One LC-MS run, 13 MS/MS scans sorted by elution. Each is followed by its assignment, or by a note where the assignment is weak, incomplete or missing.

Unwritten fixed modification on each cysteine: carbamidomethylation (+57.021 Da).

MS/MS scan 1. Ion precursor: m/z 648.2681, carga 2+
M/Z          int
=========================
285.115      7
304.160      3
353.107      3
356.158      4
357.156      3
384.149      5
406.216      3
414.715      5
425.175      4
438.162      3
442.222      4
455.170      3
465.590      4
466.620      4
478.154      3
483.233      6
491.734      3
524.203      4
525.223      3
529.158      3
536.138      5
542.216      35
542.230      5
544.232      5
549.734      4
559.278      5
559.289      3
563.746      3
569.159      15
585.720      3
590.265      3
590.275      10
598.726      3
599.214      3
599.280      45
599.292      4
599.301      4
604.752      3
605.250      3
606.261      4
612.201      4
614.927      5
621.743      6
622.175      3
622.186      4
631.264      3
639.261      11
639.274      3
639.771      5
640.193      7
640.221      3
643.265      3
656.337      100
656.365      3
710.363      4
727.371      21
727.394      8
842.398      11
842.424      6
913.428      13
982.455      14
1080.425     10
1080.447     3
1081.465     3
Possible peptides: {"SQS[Phospho]ADAPGPTER": "very strong"}
Fragment assignments: y2 +ER (304.160), y5 +GPT (559.278), y6 +P (656.337), y7 +A (727.371), y8 +D (842.398), y9 +A (913.428), y10 +S[Phospho] (1080.425), y11^2 +Q (604.752), b5 (569.159), b6 +A (640.193), y10-H3PO4 (982.455), y10-H3PO4^2 (491.734), b3-H3PO4 (285.115), b4-H3PO4 (356.158), b6-H3PO4 (542.216), b6-H2O (622.186), b7-H3PO4 (639.274), a6 (612.201), precursor-H3PO4^2 (599.280), precursor-H2O^2 (639.261), y11^2 iso1 (605.250)

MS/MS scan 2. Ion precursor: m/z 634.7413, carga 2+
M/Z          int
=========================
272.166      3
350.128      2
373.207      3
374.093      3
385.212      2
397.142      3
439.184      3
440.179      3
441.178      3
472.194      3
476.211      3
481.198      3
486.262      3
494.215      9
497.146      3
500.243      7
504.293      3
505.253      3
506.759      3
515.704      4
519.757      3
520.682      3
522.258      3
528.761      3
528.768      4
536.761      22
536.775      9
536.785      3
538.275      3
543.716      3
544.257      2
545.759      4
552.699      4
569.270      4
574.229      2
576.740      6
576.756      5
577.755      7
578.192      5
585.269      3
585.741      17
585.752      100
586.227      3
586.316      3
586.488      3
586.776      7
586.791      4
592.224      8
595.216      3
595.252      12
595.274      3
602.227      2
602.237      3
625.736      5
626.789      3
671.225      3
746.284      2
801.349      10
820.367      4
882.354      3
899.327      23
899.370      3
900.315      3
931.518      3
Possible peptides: {"IDRDS[Phospho]YS[Phospho]PR": "weak", "IDRDS[Phospho]Y[Phospho]SPR": "weak", "IDRDSY[Phospho]S[Phospho]PR": "very weak"}
Fragment assignments (top candidate): y2 +PR (272.166), y4 +YS[Phospho] (602.237), y7^2 +RDS[Phospho] (520.682), y8^2 +D (578.192), b3 +IDR (385.212), b4 +D (500.243), b5-H3PO4 (569.270), b7-H3PO4 (899.327), precursor-H3PO4^2 (585.752), precursor-H2O^2 (625.736)

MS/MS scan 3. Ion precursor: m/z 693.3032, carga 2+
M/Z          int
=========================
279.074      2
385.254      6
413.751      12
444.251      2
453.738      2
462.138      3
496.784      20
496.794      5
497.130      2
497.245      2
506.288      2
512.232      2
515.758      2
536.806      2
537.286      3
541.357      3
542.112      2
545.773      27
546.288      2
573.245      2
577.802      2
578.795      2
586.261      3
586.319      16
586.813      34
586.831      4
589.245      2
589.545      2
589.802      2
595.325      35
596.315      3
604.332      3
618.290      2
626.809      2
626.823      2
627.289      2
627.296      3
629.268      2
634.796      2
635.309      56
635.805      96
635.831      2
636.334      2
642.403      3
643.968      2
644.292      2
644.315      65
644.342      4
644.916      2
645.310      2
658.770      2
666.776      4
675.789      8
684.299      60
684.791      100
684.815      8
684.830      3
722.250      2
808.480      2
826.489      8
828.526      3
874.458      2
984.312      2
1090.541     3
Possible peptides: {"QS[Phospho]PS[Phospho]PSTRPIR": "very strong"}
Fragment assignments: y3 +PIR (385.254), y4 +R (541.357), y5 +T (642.403), y7 +PS (826.489), y7^2 (413.751), y8^2 +S[Phospho] (497.245), y9 +P (1090.541), y9^2 (545.773), y10^2 +S[Phospho] (629.268), y7-H2O (808.480), y9-H3PO4^2 (496.784), b4-H3PO4 (462.138), b4-H2O (542.112), b8-NH3 (984.312), precursor-H3PO4^2 (644.315), precursor-H2O^2 (684.299), precursor-NH3^2 (684.791)

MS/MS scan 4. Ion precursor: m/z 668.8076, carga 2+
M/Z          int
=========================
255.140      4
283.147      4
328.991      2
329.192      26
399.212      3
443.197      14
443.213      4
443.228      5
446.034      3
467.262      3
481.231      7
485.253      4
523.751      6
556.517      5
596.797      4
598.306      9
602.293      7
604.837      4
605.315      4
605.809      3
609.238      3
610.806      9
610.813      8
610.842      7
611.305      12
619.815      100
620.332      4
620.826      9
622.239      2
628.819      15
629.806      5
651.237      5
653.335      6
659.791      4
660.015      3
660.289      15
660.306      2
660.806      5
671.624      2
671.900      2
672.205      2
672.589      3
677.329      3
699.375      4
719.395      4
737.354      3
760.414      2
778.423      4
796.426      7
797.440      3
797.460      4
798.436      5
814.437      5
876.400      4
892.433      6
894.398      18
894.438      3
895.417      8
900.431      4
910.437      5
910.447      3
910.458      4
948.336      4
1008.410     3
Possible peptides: {"RGNDPLTSS[Phospho]PGR": "moderate", "RGNDPLTS[Phospho]SPGR": "very weak"}
Fragment assignments (top candidate): y3 +PGR (329.192), y8 (894.398), b4 (443.197), b6 +PL (653.335), b9 +TSS[Phospho] (1008.410), y7-H3PO4 (699.375), y8-H3PO4 (796.426), y8-H2O (876.400), b7-NH3 (737.354), b9-H3PO4 (910.437), precursor-H3PO4^2 (619.815), precursor-H2O^2 (659.791), precursor-NH3^2 (660.289)

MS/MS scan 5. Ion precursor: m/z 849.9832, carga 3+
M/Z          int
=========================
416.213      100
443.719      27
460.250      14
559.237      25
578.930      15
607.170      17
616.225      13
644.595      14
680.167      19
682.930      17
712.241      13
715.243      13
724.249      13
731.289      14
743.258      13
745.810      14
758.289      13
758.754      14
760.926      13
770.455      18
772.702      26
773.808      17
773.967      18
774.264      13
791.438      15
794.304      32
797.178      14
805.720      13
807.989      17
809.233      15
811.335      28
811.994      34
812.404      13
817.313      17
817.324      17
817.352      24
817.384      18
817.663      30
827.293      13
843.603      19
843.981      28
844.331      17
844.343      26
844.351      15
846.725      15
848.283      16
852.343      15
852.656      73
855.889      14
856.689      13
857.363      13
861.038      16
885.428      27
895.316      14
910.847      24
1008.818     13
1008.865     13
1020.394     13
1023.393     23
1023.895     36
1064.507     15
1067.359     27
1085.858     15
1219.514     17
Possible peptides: {"EEDEPEERS[Phospho]GDET[Phospho]PGSEVPGDK": "weak"}
Fragment assignments: y4 (416.213), y9 (885.428), y18^2 (1023.393), y14-H2O^2 (758.754), b17-NH3^2 (1008.818), precursor-H3PO4^3 (817.324), precursor-H2O^3 (843.981), precursor-H3PO4^3 iso1 (817.663), y18^2 iso1 (1023.895)

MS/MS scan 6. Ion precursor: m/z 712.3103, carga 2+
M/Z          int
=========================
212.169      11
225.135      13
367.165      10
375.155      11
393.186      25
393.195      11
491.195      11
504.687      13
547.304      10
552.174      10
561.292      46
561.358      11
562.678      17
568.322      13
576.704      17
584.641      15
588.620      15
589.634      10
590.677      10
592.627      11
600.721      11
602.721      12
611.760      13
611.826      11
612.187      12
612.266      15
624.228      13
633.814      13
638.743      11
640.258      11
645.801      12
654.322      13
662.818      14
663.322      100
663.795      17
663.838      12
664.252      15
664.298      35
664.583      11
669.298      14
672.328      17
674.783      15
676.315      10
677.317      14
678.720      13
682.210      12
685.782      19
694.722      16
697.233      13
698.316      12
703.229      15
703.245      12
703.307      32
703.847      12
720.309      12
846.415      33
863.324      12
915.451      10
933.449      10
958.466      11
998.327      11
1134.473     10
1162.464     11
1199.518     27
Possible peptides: {"SHS[Phospho]VSAVDGLEDK": "moderate", "S[Phospho]HSVSAVDGLEDK": "very weak", "SHSVS[Phospho]AVDGLEDK": "very weak"}
Fragment assignments (top candidate): y5 (561.292), y6 +D (676.315), y8 +AV (846.415), y9 +S (933.449), y11 +S[Phospho]V (1199.518), b8 (863.324), b11 +GLE (1162.464), y9-H2O (915.451), b4-H3PO4 (393.186), a11 (1134.473), precursor-H3PO4^2 (663.322), precursor-H2O^2 (703.307)

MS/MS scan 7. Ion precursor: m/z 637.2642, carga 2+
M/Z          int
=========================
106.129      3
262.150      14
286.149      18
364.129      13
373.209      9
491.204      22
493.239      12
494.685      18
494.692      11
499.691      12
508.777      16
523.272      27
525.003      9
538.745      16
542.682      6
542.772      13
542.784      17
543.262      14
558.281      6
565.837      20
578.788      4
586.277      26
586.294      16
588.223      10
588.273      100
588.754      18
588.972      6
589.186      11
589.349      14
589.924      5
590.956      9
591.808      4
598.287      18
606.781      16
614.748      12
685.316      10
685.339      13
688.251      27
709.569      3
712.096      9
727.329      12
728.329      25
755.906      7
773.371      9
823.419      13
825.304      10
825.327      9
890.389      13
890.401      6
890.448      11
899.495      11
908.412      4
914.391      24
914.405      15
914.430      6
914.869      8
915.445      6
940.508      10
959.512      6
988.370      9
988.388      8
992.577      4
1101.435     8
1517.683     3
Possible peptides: {"VWYHVCS[Phospho]SR": "strong", "VWYHVCSS[Phospho]R": "very weak"}
Fragment assignments (top candidate): y2 +SR (262.150), y4 +CS[Phospho] (589.186), y5 +V (688.251), y6 +H (825.304), y7 +Y (988.370), y7^2 (494.692), b4 (586.277), b5 +V (685.339), y4-H3PO4 (491.204), y6-H3PO4 (727.329), y7-H3PO4 (890.389), y8-H3PO4^2 (538.745), b7-H3PO4 (914.391), a4 (558.281), precursor-H3PO4^2 (588.273)

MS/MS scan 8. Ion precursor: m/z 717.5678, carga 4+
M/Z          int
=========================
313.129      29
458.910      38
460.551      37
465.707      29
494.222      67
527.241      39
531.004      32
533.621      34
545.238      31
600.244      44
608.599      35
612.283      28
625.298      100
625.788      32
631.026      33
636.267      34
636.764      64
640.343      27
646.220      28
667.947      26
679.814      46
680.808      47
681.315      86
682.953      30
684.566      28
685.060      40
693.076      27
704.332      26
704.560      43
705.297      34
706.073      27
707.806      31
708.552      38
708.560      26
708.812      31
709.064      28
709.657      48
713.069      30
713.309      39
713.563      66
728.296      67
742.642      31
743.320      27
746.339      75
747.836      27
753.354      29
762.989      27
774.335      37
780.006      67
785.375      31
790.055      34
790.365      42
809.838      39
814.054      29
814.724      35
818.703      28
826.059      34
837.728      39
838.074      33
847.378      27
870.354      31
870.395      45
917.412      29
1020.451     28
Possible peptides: {"EEASLLSHS[Phospho]PGTSNQS[Phospho]QPCSPKPIR": "very weak", "EEASLLSHS[Phospho]PGTSNQSQPCS[Phospho]PKPIR": "very weak", "EEAS[Phospho]LLSHSPGTSNQS[Phospho]QPCSPKPIR": "very weak", "EEAS[Phospho]LLSHSPGTSNQSQPCS[Phospho]PKPIR": "very weak"}
Fragment assignments (top candidate): y10^2 (625.298), y12^2 +NQ (746.339), y16^2 (917.412), y18^3 +HS[Phospho] (713.309), y20^3 +LS (780.006), y23^3 +ASL (870.395), b15^2 (809.838), y11-H3PO4^2 (640.343), y11-NH3^2 (680.808), y18-H3PO4^2 (1020.451), b12-H2O^2 (636.267), precursor-H3PO4^4 (693.076), precursor-H2O^4 (713.069)

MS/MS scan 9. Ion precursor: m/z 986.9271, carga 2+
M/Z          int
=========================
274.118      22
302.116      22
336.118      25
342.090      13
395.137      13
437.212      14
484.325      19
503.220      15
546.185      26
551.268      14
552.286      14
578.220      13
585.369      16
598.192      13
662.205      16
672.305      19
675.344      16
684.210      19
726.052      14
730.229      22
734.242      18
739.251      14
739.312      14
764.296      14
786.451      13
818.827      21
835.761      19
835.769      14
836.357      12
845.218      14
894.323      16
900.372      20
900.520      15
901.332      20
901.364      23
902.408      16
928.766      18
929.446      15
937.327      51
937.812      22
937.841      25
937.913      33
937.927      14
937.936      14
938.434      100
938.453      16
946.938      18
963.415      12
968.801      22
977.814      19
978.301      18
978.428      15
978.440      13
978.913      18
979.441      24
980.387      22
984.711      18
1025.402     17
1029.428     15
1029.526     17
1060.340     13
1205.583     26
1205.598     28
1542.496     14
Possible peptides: {"[Gln->pyro-Glu]-QVSAESSSS[Phospho]M[Oxidation]NSNTPLVR": "very weak", "[Gln->pyro-Glu]-QVSAESS[Phospho]SSM[Oxidation]NSNTPLVR": "very weak", "[Gln->pyro-Glu]-QVSAES[Phospho]SSSM[Oxidation]NSNTPLVR": "very weak", "[Gln->pyro-Glu]-QVSAESSS[Phospho]SM[Oxidation]NSNTPLVR": "very weak"}
Fragment assignments (top candidate): y4 (484.325), y5 +T (585.369), y7 +SN (786.451), y9-H2O (1029.526), precursor-H3PO4^2 (937.927)

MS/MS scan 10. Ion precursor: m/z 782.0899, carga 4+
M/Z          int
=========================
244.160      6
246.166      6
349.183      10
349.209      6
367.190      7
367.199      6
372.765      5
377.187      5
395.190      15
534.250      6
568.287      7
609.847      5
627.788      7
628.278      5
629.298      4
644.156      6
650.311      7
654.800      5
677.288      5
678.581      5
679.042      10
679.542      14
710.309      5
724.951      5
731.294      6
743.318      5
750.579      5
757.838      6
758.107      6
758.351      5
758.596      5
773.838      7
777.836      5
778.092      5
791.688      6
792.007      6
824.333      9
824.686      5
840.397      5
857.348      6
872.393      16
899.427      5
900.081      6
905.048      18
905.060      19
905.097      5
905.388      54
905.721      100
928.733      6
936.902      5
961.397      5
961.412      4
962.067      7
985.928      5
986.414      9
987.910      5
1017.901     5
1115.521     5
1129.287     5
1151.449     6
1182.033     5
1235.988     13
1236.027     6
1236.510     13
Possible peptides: not identified

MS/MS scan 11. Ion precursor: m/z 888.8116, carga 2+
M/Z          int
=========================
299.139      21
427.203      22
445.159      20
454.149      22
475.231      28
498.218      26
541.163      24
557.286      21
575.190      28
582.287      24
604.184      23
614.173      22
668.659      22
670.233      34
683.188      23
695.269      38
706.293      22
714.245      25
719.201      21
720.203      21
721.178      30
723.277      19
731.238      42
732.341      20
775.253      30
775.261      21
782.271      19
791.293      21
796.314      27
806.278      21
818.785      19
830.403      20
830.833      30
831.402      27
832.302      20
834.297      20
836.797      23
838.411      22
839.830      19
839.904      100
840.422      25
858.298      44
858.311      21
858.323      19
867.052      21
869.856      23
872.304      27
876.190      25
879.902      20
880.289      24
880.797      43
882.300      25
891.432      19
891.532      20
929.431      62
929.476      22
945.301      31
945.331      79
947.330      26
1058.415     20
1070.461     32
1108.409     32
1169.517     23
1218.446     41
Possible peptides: {"DLSY[Phospho]CLSGMY[Phospho]DHR": "very strong"}
Fragment assignments: y3 +DHR (427.203), y4 +Y[Phospho] (670.233), y6 +GM (858.298), y7 +S (945.331), y8 +L (1058.415), y9 +C (1218.446), y10^2 +Y[Phospho] (731.238), b5 (719.201), b6 +L (832.302), b4-H2O (541.163), precursor-H3PO4^2 (839.830), precursor-NH3^2 (880.289), LSY[Phospho]C internal (604.184), precursor-NH3^2 iso1 (880.797)

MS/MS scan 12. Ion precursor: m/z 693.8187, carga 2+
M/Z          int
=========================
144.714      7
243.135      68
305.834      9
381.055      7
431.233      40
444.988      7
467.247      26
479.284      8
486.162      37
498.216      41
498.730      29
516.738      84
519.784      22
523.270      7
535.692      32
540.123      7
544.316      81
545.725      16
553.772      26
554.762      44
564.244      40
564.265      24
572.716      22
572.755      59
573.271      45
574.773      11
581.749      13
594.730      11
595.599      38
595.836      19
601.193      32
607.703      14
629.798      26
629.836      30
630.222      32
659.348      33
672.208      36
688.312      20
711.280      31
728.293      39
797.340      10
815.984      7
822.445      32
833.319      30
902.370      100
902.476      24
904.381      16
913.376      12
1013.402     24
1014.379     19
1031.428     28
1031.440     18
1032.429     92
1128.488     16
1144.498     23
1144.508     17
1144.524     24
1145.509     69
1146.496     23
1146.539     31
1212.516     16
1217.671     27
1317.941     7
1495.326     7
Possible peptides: {"ELLEY[Phospho]DLQQR": "very strong"}
Fragment assignments: y3 +QQR (431.233), y4 +L (544.316), y5 +D (659.348), y6 +Y[Phospho] (902.370), y7 +E (1031.428), y8 +L (1144.508), y8^2 (572.755), b2 +EL (243.135), b5 +LEY[Phospho] (728.293), b9 (1212.516), y7-H2O (1013.402), y7-NH3 (1014.379), y8-NH3^2 (564.244), b4-H2O (467.247), LEY[Phospho] internal (486.162), LEY[Phospho]D internal (601.193)

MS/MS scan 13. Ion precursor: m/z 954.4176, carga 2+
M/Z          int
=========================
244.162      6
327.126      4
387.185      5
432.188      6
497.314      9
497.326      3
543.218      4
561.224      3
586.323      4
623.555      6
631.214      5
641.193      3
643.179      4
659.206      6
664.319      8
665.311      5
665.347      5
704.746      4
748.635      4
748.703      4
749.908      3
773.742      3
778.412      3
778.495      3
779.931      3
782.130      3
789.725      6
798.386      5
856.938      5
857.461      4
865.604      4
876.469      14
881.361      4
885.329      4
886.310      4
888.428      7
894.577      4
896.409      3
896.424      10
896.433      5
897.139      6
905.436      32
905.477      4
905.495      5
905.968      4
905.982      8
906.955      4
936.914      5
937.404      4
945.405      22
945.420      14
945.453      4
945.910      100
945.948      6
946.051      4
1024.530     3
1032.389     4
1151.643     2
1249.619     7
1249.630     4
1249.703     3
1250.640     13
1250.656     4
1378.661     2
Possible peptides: {"QS[Phospho]SFEPEFVIS[Phospho]PRPK": "weak", "QSS[Phospho]FEPEFVIS[Phospho]PRPK": "weak"}
Fragment assignments (top candidate): y2 +PK (244.162), y4 +PR (497.314), y5 +S[Phospho] (664.319), y7 +VI (876.469), y10 +PEF (1249.630), y11 +E (1378.661), b5 (659.206), b8 +PEF (1032.389), b14^2 (881.361), y7-H3PO4 (778.495), y10-H3PO4 (1151.643), y13-NH3^2 (798.386), b4-H3PO4 (432.188), b5-H3PO4 (561.224), b5-H2O (641.193), a5 (631.214), precursor-H3PO4^2 (905.436), precursor-H2O^2 (945.420), precursor-NH3^2 (945.910), PEFVI internal (586.323)

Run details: The biological material was derived from Homo sapiens. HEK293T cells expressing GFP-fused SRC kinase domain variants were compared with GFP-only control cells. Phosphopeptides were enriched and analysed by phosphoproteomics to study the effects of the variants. Sample conditions: strain: HEK293T; material: cell lysate; extract: TiO2 phosphopeptide enrichment. The proteins were cleaved with trypsin.